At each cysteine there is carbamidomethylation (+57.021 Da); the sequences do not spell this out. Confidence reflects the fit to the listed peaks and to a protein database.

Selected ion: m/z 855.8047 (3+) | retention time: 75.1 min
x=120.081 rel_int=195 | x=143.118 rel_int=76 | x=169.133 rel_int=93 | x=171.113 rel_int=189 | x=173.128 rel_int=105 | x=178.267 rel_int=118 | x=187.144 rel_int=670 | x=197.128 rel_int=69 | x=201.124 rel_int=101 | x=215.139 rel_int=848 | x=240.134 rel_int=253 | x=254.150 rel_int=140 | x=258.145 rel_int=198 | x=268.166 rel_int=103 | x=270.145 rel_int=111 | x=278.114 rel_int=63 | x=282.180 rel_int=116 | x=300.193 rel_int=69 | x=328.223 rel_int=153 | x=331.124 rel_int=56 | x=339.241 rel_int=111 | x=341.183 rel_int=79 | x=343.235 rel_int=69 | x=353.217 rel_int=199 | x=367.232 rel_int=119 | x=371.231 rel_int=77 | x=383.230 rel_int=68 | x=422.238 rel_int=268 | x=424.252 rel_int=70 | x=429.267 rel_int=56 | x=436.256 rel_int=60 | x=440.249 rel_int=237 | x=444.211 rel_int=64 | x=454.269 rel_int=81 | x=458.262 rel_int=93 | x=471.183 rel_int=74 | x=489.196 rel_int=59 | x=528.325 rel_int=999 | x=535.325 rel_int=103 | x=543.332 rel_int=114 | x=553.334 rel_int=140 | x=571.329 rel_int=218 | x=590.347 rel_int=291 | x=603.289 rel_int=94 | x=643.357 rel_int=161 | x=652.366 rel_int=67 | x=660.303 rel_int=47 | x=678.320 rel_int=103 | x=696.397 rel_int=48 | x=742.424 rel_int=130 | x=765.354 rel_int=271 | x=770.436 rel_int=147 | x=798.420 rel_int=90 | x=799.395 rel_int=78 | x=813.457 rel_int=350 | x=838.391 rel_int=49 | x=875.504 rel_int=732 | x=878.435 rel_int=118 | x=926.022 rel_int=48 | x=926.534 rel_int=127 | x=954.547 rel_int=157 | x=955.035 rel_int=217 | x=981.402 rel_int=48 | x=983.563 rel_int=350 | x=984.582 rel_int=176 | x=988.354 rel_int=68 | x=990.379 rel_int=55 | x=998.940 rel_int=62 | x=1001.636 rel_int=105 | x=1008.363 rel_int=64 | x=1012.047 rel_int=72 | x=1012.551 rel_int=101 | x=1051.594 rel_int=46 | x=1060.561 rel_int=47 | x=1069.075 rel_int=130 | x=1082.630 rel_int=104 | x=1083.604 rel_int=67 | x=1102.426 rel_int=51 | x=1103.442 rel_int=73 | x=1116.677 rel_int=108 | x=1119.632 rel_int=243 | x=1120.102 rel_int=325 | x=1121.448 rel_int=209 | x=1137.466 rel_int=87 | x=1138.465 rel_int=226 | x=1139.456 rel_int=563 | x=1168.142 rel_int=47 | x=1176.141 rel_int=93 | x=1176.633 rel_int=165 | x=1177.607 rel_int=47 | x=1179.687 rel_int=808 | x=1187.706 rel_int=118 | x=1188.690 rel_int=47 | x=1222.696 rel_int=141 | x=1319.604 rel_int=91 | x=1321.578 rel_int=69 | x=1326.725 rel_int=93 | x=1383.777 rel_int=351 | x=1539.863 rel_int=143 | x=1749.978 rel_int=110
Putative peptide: TLITNDGTPLGVGFPVGIAVDPARGK [99%]
Formula: C115H189N31O35
Mass error: -1.5 ppm
Intensity explained: 51%
Bonds covered: 17 of 25
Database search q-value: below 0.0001
Organism: Mus musculus
Precursor neutral mass: 2564.392 Da
Order not shown by the fragments: T1-L2, P9-L10, G11-V12, G13-F14, P22-K26
Fragment assignments: F immonium (120.08); LG-CO internal (143.12); LG internal (171.11); a(2) (187.14); b(2)-H2O (197.13); b(2) (215.14); PVG internal (254.15); PLG internal (268.17); b(3) (328.22); TND internal (331.12); PLGV internal (367.23); b(4) (429.27); ITND internal (444.21); y(5) (528.33); y(12) 2+ (590.35); y(6) (643.36); y(7) (742.42); y(16) 2+ (770.44); y(8) (813.46); y(18) 2+ (875.50); y(19) 2+ (926.02); y(9) (926.53); y(20) 2+ (954.55); y(10) (983.56); y(21) 2+ (1012.05); y(21) 2+ 13C (1012.55); y(22)-NH3 2+ (1060.56); y(22) 2+ (1069.08); y(11) (1082.63); y(24) 2+ (1176.14); y(24) 2+ 13C (1176.63); y(12) (1179.69); y(14) (1383.78); y(16) (1539.86)

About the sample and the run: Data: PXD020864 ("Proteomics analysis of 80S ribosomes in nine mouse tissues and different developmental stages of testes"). Sample species: Mus musculus. The study profiles the protein composition of 80S monosomes purified from nine adult mouse tissues to look for tissue-specific ribosome heterogeneity. It also profiles testes at 1, 2, 3 and 4 weeks after birth to follow ribosome composition during testis development. Experimental condition: material: kidney; time: adult; extract: 80S ribosome (monosome) proteins. The sample was digested using trypsin. Acquired on Orbitrap Fusion Lumos with HCD.